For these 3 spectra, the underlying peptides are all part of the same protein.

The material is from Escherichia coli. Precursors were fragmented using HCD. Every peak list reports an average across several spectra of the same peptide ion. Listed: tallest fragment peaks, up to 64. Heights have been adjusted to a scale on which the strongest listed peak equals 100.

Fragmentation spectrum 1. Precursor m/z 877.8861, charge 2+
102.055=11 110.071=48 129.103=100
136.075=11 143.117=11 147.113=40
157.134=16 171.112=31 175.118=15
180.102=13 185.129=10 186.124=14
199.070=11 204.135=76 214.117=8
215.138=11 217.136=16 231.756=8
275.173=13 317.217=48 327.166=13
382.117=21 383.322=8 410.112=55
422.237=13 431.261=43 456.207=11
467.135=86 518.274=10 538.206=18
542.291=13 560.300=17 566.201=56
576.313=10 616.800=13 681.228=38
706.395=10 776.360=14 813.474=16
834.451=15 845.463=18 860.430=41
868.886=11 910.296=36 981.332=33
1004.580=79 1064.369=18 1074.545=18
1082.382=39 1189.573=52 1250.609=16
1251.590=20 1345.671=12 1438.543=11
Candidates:
#1 C[+39.9949]EHGVDNDATLENLGK: firm, 99%
Assignments: 102.055 [imm. E], 110.071 [imm. H], 129.103 [y1-H2O], 143.117 [internal LG-CO], 147.113 [y1], 171.112 [internal LG], 186.124 [y2-H2O], 204.135 [y2], 215.138 [internal TL], 317.217 [y3], 382.117 [a3], 410.112 [b3], 431.261 [y4], 467.135 [b4], 538.206 [a5], 542.291 [y5-H2O], 560.300 [y5], 566.201 [b5], 681.228 [b6], 845.463 [y8], 868.886 [prec-H2O++], 910.296 [b8], 981.332 [b9], 1064.369 [b10-H2O], 1074.545 [y10], 1082.382 [b10], 1189.573 [y11], 1345.671 [y13], 1438.543 [b13]

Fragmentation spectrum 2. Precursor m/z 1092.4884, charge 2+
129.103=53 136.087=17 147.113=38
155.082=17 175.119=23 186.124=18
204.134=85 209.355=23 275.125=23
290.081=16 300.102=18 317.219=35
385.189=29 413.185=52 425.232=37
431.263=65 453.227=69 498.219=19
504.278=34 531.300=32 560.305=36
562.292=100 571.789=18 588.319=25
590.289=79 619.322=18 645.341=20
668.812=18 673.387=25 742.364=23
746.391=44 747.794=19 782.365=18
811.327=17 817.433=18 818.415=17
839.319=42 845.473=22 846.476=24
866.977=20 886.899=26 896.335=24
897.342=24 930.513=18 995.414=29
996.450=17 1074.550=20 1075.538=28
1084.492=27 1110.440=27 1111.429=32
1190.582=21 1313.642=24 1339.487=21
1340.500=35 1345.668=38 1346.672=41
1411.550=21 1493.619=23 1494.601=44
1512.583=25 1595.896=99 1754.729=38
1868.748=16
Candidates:
#1 C[+39.9949]GVLC[+57.0215]EHGVDNDATLENLGK: firm, 99%
Assignments: 129.103 [y1-H2O], 147.113 [y1], 186.124 [y2-H2O], 204.134 [y2], 300.102 [b3], 317.219 [y3], 385.189 [a4], 413.185 [b4], 431.263 [y4], 560.305 [y5], 673.387 [y6], 747.794 [b14-NH3++], 811.327 [a7], 839.319 [b7], 845.473 [y8], 846.476 [y8 isotope], 896.335 [b8], 897.342 [b8 isotope], 995.414 [b9], 1074.550 [y10], 1110.440 [b10], 1111.429 [b10 isotope], 1345.668 [y13], 1346.672 [y13 isotope]

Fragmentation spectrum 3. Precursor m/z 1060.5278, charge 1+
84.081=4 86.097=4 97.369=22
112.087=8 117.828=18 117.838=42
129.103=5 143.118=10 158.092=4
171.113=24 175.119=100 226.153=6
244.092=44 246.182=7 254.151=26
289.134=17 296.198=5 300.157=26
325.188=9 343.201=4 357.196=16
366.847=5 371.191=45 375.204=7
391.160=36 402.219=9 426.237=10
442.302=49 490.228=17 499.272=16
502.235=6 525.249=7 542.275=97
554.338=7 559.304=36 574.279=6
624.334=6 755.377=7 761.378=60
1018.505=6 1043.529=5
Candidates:
#1 AVEAMPGVMR: firm, 99%
Assignments: 112.087 [imm. R-NH3], 143.118 [a2], 171.113 [b2], 175.119 [y1], 254.151 [internal PGV], 300.157 [b3], 343.201 [a4], 371.191 [b4], 502.235 [b5], 542.275 [y5-NH3], 559.304 [y5], 755.377 [b8], 761.378 [y7]

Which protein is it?
Delta-aminolevulinic acid dehydratase (hemB, P0ACB2).

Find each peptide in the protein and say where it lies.
AVEAMPGVMR (46-55), CGVLCEHGVDNDATLENLGK (130-149), CEHGVDNDATLENLGK (134-149).

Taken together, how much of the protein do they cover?
The coverage comes to 30 of 324 residues, or 9%.